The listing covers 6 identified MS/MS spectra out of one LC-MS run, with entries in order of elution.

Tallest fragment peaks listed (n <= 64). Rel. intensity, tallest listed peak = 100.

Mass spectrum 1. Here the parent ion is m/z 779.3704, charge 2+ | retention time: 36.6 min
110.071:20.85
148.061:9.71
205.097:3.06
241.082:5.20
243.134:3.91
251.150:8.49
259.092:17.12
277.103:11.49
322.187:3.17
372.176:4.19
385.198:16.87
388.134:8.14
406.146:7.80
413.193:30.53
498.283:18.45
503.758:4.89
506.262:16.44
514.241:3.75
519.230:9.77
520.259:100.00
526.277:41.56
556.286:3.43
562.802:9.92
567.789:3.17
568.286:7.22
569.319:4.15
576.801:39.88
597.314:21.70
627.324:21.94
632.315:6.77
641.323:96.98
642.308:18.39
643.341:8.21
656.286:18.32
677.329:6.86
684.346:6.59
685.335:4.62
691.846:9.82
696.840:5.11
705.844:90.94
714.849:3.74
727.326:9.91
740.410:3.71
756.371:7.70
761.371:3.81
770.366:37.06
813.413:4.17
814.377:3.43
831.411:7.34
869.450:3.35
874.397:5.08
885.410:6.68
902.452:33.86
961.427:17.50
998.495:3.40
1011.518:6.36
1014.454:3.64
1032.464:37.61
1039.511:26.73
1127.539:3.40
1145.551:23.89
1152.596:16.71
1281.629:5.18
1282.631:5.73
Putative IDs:
#1 FGAHLASFAHIEEE, probability 99%
Error: +0.2 ppm | Cleavages seen: 11 of 13
Assignments:
110.071:20.85 <imm H>
148.061:9.71 <y1>
205.097:3.06 <b2>
241.082:5.20 <?>
243.134:3.91 <internal-IE>
251.150:8.49 <internal-HL>
259.092:17.12 <y2-H2O>
277.103:11.49 <y2>
322.187:3.17 <internal-AHL>
372.176:4.19 <internal-IEE>
385.198:16.87 <a4>
388.134:8.14 <y3-H2O>
406.146:7.80 <y3>
413.193:30.53 <b4>
498.283:18.45 <a5>
503.758:4.89 <?>
506.262:16.44 <?>
514.241:3.75 <?>
519.230:9.77 <y4>
520.259:100.00 <b10 2+>
526.277:41.56 <b5>
556.286:3.43 <?>
562.802:9.92 <?>
567.789:3.17 <?>
568.286:7.22 <?>
569.319:4.15 <a6>
576.801:39.88 <b11 2+>
597.314:21.70 <b6>
627.324:21.94 <?>
632.315:6.77 <b12-H2O 2+>
641.323:96.98 <b12 2+>
642.308:18.39 <?>
643.341:8.21 <?>
656.286:18.32 <y5>
677.329:6.86 <y12 2+>
684.346:6.59 <b7>
685.335:4.62 <?>
691.846:9.82 <?>
696.840:5.11 <b13-H2O 2+>
705.844:90.94 <b13 2+>
714.849:3.74 <?>
727.326:9.91 <y6>
740.410:3.71 <?>
756.371:7.70 <?>
761.371:3.81 <?>
770.366:37.06 <p-H2O 2+>
813.413:4.17 <?>
814.377:3.43 <?>
831.411:7.34 <b8>
869.450:3.35 <?>
874.397:5.08 <y7>
885.410:6.68 <?>
902.452:33.86 <b9>
961.427:17.50 <y8>
998.495:3.40 <?>
1011.518:6.36 <a10>
1014.454:3.64 <y9-H2O>
1032.464:37.61 <y9>
1039.511:26.73 <b10>
1127.539:3.40 <y10-H2O>
1145.551:23.89 <y10>
1152.596:16.71 <b11>
1281.629:5.18 <b12>
1282.631:5.73 <b12 M+1>

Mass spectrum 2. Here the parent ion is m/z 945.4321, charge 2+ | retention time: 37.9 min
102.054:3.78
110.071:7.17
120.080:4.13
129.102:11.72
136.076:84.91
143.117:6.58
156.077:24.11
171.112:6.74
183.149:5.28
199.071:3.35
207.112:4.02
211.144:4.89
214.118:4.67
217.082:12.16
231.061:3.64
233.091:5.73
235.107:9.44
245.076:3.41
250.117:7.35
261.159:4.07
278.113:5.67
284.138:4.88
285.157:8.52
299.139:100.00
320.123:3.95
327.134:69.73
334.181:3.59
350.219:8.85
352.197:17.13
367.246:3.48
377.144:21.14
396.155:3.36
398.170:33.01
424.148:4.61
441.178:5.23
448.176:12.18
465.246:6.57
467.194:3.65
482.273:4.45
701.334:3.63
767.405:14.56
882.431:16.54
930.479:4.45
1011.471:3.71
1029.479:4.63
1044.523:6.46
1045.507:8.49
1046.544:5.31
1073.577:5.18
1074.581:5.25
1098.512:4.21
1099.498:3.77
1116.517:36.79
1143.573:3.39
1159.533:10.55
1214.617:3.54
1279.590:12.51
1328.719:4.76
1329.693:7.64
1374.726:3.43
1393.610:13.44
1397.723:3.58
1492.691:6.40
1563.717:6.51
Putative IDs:
#1 YYAVNYPLRDGIDDES, probability 90%
Error: +0.9 ppm | Cleavages seen: 5 of 15
Assignments:
102.054:3.78 <imm E>
110.071:7.17 <?>
120.080:4.13 <?>
129.102:11.72 <?>
136.076:84.91 <imm Y>
143.117:6.58 <internal-AV-CO>
156.077:24.11 <?>
171.112:6.74 <internal-AV>
183.149:5.28 <internal-PL-CO>
199.071:3.35 <?>
207.112:4.02 <internal-YA-CO>
211.144:4.89 <internal-PL>
214.118:4.67 <internal-VN>
217.082:12.16 <y2-H2O>
231.061:3.64 <internal-DD>
233.091:5.73 <?>
235.107:9.44 <internal-YA>
245.076:3.41 <internal-DE>
250.117:7.35 <internal-NY-CO>
261.159:4.07 <?>
278.113:5.67 <internal-NY>
284.138:4.88 <?>
285.157:8.52 <internal-AVN>
299.139:100.00 <a2>
320.123:3.95 <?>
327.134:69.73 <b2>
334.181:3.59 <?>
350.219:8.85 <?>
352.197:17.13 <?>
367.246:3.48 <internal-PLR>
377.144:21.14 <?>
396.155:3.36 <?>
398.170:33.01 <b3>
424.148:4.61 <?>
441.178:5.23 <?>
448.176:12.18 <?>
465.246:6.57 <?>
467.194:3.65 <?>
482.273:4.45 <internal-PLRD>
701.334:3.63 <?>
767.405:14.56 <?>
882.431:16.54 <?>
930.479:4.45 <?>
1011.471:3.71 <?>
1029.479:4.63 <?>
1044.523:6.46 <?>
1045.507:8.49 <?>
1046.544:5.31 <?>
1073.577:5.18 <?>
1074.581:5.25 <?>
1098.512:4.21 <y10-H2O>
1099.498:3.77 <y10-NH3>
1116.517:36.79 <y10>
1143.573:3.39 <?>
1159.533:10.55 <?>
1214.617:3.54 <?>
1279.590:12.51 <y11>
1328.719:4.76 <?>
1329.693:7.64 <?>
1374.726:3.43 <?>
1393.610:13.44 <y12>
1397.723:3.58 <?>
1492.691:6.40 <y13>
1563.717:6.51 <y14>

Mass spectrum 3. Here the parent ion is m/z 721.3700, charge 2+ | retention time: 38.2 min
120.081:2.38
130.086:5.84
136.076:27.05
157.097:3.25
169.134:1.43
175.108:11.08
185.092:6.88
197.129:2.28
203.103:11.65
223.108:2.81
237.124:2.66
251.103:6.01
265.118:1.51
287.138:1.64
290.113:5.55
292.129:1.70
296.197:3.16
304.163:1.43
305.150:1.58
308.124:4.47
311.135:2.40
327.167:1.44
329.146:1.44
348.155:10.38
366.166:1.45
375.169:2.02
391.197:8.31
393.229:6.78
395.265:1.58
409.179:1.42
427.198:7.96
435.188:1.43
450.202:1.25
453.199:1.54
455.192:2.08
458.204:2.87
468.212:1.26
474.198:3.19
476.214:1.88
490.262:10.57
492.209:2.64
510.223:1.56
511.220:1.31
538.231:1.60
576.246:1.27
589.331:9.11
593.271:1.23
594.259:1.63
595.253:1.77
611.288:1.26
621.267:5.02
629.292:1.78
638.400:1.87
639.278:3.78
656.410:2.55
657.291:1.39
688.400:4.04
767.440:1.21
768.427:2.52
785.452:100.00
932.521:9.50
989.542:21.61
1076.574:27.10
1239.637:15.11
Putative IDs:
#1 TTYSGFPVVVSRE, probability 99%
Error: +0.4 ppm | Cleavages seen: 10 of 12
Assignments:
120.081:2.38 <imm F>
130.086:5.84 <?>
136.076:27.05 <imm Y>
157.097:3.25 <?>
169.134:1.43 <internal-PV-CO>
175.108:11.08 <a2>
185.092:6.88 <b2-H2O>
197.129:2.28 <internal-PV>
203.103:11.65 <b2>
223.108:2.81 <internal-YS-CO>
237.124:2.66 <internal-TY-CO>
251.103:6.01 <internal-YS>
265.118:1.51 <internal-TY>
287.138:1.64 <y2-NH3>
290.113:5.55 <internal-YSG-H2O>
292.129:1.70 <internal-SGF>
296.197:3.16 <internal-PVV>
304.163:1.43 <y2>
305.150:1.58 <?>
308.124:4.47 <internal-YSG>
311.135:2.40 <?>
327.167:1.44 <?>
329.146:1.44 <?>
348.155:10.38 <b3-H2O>
366.166:1.45 <b3>
375.169:2.02 <?>
391.197:8.31 <y3>
393.229:6.78 <y7 2+>
395.265:1.58 <internal-PVVV>
409.179:1.42 <?>
427.198:7.96 <?>
435.188:1.43 <b4-H2O>
450.202:1.25 <?>
453.199:1.54 <b4>
455.192:2.08 <internal-YSGF>
458.204:2.87 <?>
468.212:1.26 <?>
474.198:3.19 <?>
476.214:1.88 <?>
490.262:10.57 <y4>
492.209:2.64 <b5-H2O>
510.223:1.56 <b5>
511.220:1.31 <?>
538.231:1.60 <?>
576.246:1.27 <?>
589.331:9.11 <y5>
593.271:1.23 <?>
594.259:1.63 <?>
595.253:1.77 <?>
611.288:1.26 <?>
621.267:5.02 <?>
629.292:1.78 <a6>
638.400:1.87 <internal-PVVVSR>
639.278:3.78 <b6-H2O>
656.410:2.55 <?>
657.291:1.39 <b6>
688.400:4.04 <y6>
767.440:1.21 <y7-H2O>
768.427:2.52 <y7-NH3>
785.452:100.00 <y7>
932.521:9.50 <y8>
989.542:21.61 <y9>
1076.574:27.10 <y10>
1239.637:15.11 <y11>

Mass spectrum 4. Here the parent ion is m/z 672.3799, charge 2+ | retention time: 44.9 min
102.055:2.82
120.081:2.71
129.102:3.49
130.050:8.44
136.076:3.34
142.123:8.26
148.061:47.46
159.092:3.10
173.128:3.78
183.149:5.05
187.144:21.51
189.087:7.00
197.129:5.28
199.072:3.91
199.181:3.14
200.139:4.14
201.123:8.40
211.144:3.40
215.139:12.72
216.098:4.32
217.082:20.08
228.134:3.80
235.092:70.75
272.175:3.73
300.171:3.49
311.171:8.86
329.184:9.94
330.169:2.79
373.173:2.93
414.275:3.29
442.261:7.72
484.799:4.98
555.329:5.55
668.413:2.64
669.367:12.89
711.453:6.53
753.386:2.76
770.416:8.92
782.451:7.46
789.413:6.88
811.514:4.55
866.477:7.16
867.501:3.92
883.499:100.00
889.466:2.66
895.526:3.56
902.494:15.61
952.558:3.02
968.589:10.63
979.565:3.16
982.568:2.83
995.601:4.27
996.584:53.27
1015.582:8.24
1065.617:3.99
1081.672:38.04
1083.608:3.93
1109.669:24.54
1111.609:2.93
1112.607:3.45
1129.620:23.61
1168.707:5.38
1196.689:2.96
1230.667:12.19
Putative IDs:
#1 ITNLLRGDLLSE, probability 99%
Error: -0.3 ppm | Cleavages seen: 10 of 11
Assignments:
102.055:2.82 <imm E>
120.081:2.71 <?>
129.102:3.49 <?>
130.050:8.44 <y1-H2O>
136.076:3.34 <?>
142.123:8.26 <?>
148.061:47.46 <y1>
159.092:3.10 <?>
173.128:3.78 <internal-LS-CO>
183.149:5.05 <?>
187.144:21.51 <a2>
189.087:7.00 <?>
197.129:5.28 <b2-H2O>
199.072:3.91 <?>
199.181:3.14 <?>
200.139:4.14 <internal-NL-CO>
201.123:8.40 <internal-LS>
211.144:3.40 <?>
215.139:12.72 <b2>
216.098:4.32 <internal-TN>
217.082:20.08 <y2-H2O>
228.134:3.80 <internal-NL>
235.092:70.75 <y2>
272.175:3.73 <?>
300.171:3.49 <?>
311.171:8.86 <b3-H2O>
329.184:9.94 <b3>
330.169:2.79 <y3-H2O>
373.173:2.93 <?>
414.275:3.29 <?>
442.261:7.72 <?>
484.799:4.98 <?>
555.329:5.55 <?>
668.413:2.64 <?>
669.367:12.89 <?>
711.453:6.53 <b6>
753.386:2.76 <?>
770.416:8.92 <?>
782.451:7.46 <?>
789.413:6.88 <y7>
811.514:4.55 <?>
866.477:7.16 <b8-NH3>
867.501:3.92 <?>
883.499:100.00 <b8>
889.466:2.66 <?>
895.526:3.56 <?>
902.494:15.61 <y8>
952.558:3.02 <?>
968.589:10.63 <a9>
979.565:3.16 <b9-NH3>
982.568:2.83 <?>
995.601:4.27 <?>
996.584:53.27 <b9>
1015.582:8.24 <y9>
1065.617:3.99 <?>
1081.672:38.04 <a10>
1083.608:3.93 <?>
1109.669:24.54 <b10>
1111.609:2.93 <y10-H2O>
1112.607:3.45 <y10-H2O M+1>
1129.620:23.61 <y10>
1168.707:5.38 <a11>
1196.689:2.96 <b11>
1230.667:12.19 <y11>

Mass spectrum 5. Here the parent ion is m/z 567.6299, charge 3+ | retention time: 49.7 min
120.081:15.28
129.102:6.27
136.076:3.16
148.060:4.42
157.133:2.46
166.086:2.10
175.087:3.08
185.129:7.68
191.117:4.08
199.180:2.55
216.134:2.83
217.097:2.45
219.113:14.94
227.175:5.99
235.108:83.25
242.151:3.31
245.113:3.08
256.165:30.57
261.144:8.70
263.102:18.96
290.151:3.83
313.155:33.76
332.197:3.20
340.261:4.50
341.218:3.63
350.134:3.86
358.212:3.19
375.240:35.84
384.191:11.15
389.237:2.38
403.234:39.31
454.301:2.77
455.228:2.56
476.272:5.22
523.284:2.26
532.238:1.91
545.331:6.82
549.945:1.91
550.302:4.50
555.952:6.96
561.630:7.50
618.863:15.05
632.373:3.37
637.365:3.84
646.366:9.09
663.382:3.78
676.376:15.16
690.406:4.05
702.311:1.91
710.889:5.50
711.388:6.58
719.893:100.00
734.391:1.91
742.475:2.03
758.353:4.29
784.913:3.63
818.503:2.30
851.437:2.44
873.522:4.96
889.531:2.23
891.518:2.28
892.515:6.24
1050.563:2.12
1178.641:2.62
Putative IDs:
#1 DFSDFSLAKTISKIE, probability 99%
Error: +0.6 ppm | Cleavages seen: 11 of 14
Assignments:
120.081:15.28 <imm F>
129.102:6.27 <?>
136.076:3.16 <?>
148.060:4.42 <y1>
157.133:2.46 <internal-LA-CO>
166.086:2.10 <?>
175.087:3.08 <?>
185.129:7.68 <internal-LA>
191.117:4.08 <?>
199.180:2.55 <?>
216.134:2.83 <internal-SK>
217.097:2.45 <?>
219.113:14.94 <?>
227.175:5.99 <?>
235.108:83.25 <a2>
242.151:3.31 <?>
245.113:3.08 <?>
256.165:30.57 <?>
261.144:8.70 <y2>
263.102:18.96 <b2>
290.151:3.83 <?>
313.155:33.76 <?>
332.197:3.20 <?>
340.261:4.50 <?>
341.218:3.63 <?>
350.134:3.86 <b3>
358.212:3.19 <?>
375.240:35.84 <?>
384.191:11.15 <?>
389.237:2.38 <y3>
403.234:39.31 <?>
454.301:2.77 <?>
455.228:2.56 <?>
476.272:5.22 <y4>
523.284:2.26 <?>
532.238:1.91 <?>
545.331:6.82 <y10 2+>
549.945:1.91 <?>
550.302:4.50 <?>
555.952:6.96 <?>
561.630:7.50 <p-H2O 3+>
618.863:15.05 <y11 2+>
632.373:3.37 <?>
637.365:3.84 <?>
646.366:9.09 <?>
663.382:3.78 <?>
676.376:15.16 <y12 2+>
690.406:4.05 <y6>
702.311:1.91 <?>
710.889:5.50 <y13-H2O 2+>
711.388:6.58 <y13-NH3 2+>
719.893:100.00 <y13 2+>
734.391:1.91 <?>
742.475:2.03 <?>
758.353:4.29 <?>
784.913:3.63 <y14-NH3 2+>
818.503:2.30 <y7>
851.437:2.44 <?>
873.522:4.96 <?>
889.531:2.23 <y8>
891.518:2.28 <?>
892.515:6.24 <?>
1050.563:2.12 <?>
1178.641:2.62 <?>

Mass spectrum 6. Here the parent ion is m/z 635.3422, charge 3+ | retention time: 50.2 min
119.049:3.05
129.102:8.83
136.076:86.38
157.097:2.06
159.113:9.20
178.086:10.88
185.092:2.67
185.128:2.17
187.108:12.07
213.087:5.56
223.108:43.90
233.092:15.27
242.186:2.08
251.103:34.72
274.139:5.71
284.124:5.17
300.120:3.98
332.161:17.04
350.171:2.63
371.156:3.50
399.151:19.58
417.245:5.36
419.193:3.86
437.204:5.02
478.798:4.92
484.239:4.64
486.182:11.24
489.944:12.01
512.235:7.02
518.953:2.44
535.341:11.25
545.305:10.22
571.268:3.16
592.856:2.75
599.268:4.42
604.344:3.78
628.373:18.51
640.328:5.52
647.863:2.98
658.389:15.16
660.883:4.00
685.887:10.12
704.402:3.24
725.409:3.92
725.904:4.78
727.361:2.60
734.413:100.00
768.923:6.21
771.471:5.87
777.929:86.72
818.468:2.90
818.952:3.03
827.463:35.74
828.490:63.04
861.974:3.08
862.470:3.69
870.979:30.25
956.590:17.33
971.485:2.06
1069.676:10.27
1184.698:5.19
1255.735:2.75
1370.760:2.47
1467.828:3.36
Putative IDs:
#1 YSVSPDADLKGLLQRLE, probability 99%
Error: -0.2 ppm | Cleavages seen: 14 of 16
Assignments:
119.049:3.05 <?>
129.102:8.83 <?>
136.076:86.38 <imm Y>
157.097:2.06 <internal-SP-CO>
159.113:9.20 <internal-SV-CO>
178.086:10.88 <?>
185.092:2.67 <internal-SP>
185.128:2.17 <?>
187.108:12.07 <internal-SV>
213.087:5.56 <internal-PD>
223.108:43.90 <a2>
233.092:15.27 <b2-H2O>
242.186:2.08 <internal-LK>
251.103:34.72 <b2>
274.139:5.71 <internal-SVS>
284.124:5.17 <internal-PDA>
300.120:3.98 <internal-SPD>
332.161:17.04 <b3-H2O>
350.171:2.63 <b3>
371.156:3.50 <internal-SPDA>
399.151:19.58 <internal-PDAD>
417.245:5.36 <y3>
419.193:3.86 <b4-H2O>
437.204:5.02 <b4>
478.798:4.92 <y8 2+>
484.239:4.64 <?>
486.182:11.24 <?>
489.944:12.01 <?>
512.235:7.02 <internal-PDADL>
518.953:2.44 <y14 3+>
535.341:11.25 <y9 2+>
545.305:10.22 <y4>
571.268:3.16 <?>
592.856:2.75 <y10 2+>
599.268:4.42 <?>
604.344:3.78 <?>
628.373:18.51 <y11 2+>
640.328:5.52 <internal-PDADLK>
647.863:2.98 <?>
658.389:15.16 <y5>
660.883:4.00 <?>
685.887:10.12 <y12 2+>
704.402:3.24 <?>
725.409:3.92 <y13-H2O 2+>
725.904:4.78 <y13-NH3 2+>
727.361:2.60 <?>
734.413:100.00 <y13 2+>
768.923:6.21 <y14-H2O 2+>
771.471:5.87 <y6>
777.929:86.72 <y14 2+>
818.468:2.90 <?>
818.952:3.03 <y15-NH3 2+>
827.463:35.74 <y15 2+>
828.490:63.04 <y7>
861.974:3.08 <y16-H2O 2+>
862.470:3.69 <y16-NH3 2+>
870.979:30.25 <y16 2+>
956.590:17.33 <y8>
971.485:2.06 <?>
1069.676:10.27 <y9>
1184.698:5.19 <y10>
1255.735:2.75 <y11>
1370.760:2.47 <y12>
1467.828:3.36 <y13>

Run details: The spectra were recorded with HCD fragmentation. No biological sample was used; the peptides were synthesised.